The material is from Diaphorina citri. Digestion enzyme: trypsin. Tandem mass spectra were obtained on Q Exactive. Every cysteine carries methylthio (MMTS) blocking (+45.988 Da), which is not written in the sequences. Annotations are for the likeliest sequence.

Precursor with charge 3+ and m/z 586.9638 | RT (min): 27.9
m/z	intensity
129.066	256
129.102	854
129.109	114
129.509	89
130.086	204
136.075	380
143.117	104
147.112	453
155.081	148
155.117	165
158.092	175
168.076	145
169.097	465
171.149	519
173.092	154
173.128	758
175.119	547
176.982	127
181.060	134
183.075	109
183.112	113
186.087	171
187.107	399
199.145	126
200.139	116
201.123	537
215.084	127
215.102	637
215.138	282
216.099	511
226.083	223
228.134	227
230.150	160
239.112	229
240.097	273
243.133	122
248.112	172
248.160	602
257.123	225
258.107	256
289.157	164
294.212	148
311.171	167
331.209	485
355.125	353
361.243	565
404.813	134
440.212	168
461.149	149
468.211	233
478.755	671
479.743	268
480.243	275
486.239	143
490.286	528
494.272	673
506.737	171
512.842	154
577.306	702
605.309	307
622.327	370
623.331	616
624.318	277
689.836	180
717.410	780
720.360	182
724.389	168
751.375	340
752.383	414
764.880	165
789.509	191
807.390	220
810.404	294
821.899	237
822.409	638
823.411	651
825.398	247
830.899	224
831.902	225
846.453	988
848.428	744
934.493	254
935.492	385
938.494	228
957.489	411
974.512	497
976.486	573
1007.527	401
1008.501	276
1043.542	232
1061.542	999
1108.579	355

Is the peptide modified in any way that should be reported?
Modifications to report: none.

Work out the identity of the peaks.
175.119: y_1, 331.209: y_3, 494.272: y_4, 622.327: y_5, 751.375: y_6, 822.409: y_7, 935.492: y_8, 215.102: b_2, 1008.501: b_10, 158.092: y_1-NH3, 605.309: y_5-NH3, 821.899: y_15-NH3²⁺, 187.107: a_2, 136.075: immonium Y, 823.411: y_7 isotope

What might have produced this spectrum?
VDATQHTALAEQYGVR (prob. 99%)